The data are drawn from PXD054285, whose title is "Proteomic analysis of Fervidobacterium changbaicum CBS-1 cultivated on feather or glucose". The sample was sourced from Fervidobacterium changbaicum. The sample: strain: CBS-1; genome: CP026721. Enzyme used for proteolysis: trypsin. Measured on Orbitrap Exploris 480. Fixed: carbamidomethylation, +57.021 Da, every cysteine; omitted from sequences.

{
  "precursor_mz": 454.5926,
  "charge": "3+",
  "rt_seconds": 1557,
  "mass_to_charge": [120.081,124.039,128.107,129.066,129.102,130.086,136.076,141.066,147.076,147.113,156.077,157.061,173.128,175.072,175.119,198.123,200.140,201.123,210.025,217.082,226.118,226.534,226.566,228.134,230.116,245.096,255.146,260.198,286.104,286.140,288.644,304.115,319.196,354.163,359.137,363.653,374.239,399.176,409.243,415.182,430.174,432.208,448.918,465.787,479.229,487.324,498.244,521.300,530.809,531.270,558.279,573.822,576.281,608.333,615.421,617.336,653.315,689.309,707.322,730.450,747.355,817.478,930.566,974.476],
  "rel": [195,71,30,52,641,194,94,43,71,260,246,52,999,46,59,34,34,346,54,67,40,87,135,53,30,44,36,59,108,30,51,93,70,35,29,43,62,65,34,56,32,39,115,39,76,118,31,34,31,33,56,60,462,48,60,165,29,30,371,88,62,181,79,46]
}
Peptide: KSSELSDKLNIK
Posterior probability: 70%
Competing matches: KSSELSDKLNLK, 25%
The sequence fits with Ile and with Leu.
Measured neutral mass: 1360.756 Da
What each peak is, taking the likeliest candidate:
y1-H2O	129.10
y1-NH3	130.09
y1	147.11
b2-H2O	198.12
y2	260.20
internal-SSE-H2O	286.10
b3-NH3	286.14
internal-SSE	304.12
y3	374.24
y7²⁺	409.24
b4-NH3	415.18
b4	432.21
p-NH3³⁺	448.92
y8²⁺	465.79
y4	487.32
y9-H2O²⁺	521.30
y10²⁺	573.82
b11²⁺	608.33
y5	615.42
y11²⁺	617.34
y6	730.45
b7	747.36
y7	817.48
y8	930.57